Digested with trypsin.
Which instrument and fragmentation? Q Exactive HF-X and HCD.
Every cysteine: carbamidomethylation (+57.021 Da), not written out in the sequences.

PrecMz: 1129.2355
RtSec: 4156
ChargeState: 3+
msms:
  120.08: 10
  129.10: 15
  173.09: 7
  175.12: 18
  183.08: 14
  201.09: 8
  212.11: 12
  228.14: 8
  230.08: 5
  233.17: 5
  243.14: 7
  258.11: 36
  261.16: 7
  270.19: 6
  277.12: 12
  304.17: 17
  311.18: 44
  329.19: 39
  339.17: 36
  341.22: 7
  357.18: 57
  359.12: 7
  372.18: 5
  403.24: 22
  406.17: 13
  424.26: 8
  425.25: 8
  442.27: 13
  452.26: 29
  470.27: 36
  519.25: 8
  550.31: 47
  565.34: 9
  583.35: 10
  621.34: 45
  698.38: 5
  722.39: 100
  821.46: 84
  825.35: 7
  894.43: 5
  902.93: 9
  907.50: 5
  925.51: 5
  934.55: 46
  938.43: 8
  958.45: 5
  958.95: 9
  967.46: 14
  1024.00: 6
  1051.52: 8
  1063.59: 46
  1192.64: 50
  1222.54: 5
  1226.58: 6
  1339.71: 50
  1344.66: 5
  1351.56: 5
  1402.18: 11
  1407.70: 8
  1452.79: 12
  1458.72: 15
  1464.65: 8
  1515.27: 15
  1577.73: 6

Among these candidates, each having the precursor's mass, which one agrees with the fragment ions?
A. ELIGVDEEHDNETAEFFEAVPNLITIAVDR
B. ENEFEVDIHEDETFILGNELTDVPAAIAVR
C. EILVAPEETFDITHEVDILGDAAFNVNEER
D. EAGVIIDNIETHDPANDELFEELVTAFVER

Candidate D, EAGVIIDNIETHDPANDELFEELVTAFVER.

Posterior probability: 0.99
Interpreted peaks: {"y6": 722.39, "y7": 821.46, "b4": 357.18, "y11": 1339.71, "y10": 1192.64, "y4": 550.31, "y8": 934.55, "y9": 1063.59, "y5": 621.34, "y5²⁺": 311.18, "a4": 329.19, "b4-H2O": 339.17, "b3": 258.11, "b5": 470.27, "b5-H2O": 452.26, "y3": 403.24, "y1": 175.12, "y2": 304.17, "y25²⁺": 1458.72, "y26²⁺": 1515.27, "b18²⁺": 967.46, "b2-H2O": 183.08, "a5": 442.27, "int. FEE": 406.17, "y12": 1452.79, "int. FE": 277.12, "y24²⁺": 1402.18, "b6": 583.35, "imm(F)": 120.08, "b18-NH3²⁺": 958.95, "b17²⁺": 902.93, "b6-H2O": 565.34, "b13": 1407.70, "b2": 201.09, "int. NI": 228.14, "int. ELFE": 519.25, "int. NDE": 359.12, "int. AGVI": 341.22, "int. LF": 261.16, "a2": 173.09, "int. IE": 243.14, "b19²⁺": 1024.00, "b22²⁺": 1226.58, "int. GVI": 270.19, "b9-H2O": 907.50, "int. LF-CO": 233.17, "b18-H2O²⁺": 958.45, "y23²⁺": 1344.66, "b17-NH3²⁺": 894.43, "b7": 698.38, "int. EEL": 372.18, "int. DN": 230.08, "b9": 925.51}